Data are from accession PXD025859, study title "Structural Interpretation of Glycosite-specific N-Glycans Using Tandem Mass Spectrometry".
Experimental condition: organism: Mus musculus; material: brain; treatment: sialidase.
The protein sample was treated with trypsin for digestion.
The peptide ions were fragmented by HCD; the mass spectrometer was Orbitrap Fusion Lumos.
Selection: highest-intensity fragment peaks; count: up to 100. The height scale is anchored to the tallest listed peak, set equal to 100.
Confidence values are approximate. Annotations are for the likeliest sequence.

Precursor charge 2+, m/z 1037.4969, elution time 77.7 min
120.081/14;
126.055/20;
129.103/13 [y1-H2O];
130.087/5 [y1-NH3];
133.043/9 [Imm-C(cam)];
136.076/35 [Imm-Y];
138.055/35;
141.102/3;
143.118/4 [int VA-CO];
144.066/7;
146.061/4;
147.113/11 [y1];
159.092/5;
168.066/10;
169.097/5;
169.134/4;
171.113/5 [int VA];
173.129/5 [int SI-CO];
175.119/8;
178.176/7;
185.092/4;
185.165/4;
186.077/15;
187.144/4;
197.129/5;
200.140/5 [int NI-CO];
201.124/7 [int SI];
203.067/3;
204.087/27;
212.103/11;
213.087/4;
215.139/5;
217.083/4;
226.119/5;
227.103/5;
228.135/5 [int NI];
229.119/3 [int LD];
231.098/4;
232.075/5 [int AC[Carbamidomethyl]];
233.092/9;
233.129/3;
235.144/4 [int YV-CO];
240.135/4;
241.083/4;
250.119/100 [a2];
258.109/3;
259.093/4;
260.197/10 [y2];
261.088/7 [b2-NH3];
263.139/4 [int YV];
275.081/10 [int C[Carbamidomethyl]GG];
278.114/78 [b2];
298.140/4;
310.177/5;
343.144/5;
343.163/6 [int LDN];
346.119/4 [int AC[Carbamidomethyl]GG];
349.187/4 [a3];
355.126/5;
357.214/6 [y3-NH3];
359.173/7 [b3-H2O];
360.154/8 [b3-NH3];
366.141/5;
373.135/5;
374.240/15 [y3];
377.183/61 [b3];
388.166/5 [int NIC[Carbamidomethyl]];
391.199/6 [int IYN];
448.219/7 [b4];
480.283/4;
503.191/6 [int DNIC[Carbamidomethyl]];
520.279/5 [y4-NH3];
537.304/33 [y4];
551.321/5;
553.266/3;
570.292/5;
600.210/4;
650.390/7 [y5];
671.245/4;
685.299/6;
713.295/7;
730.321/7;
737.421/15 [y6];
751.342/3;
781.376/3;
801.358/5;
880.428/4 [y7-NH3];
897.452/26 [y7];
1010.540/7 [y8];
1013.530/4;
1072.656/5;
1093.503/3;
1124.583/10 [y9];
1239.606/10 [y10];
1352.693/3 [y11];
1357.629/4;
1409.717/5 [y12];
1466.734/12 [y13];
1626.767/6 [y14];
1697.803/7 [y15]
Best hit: NYVAC[Carbamidomethyl]GGLDNIC[Carbamidomethyl]SIYNLK, probability 99%
Modifications: carbamidomethylation on C5 and carbamidomethylation on C12; Chemical formula: C89H140N24O29S2; Monoisotopic mass: 2072.9659 Da; Error: +6.4 ppm; Explained intensity: 64%; Backbone bonds with an ion: 16 of 17; Observed mass: 2072.979 Da; Termini: one end was not made by the enzyme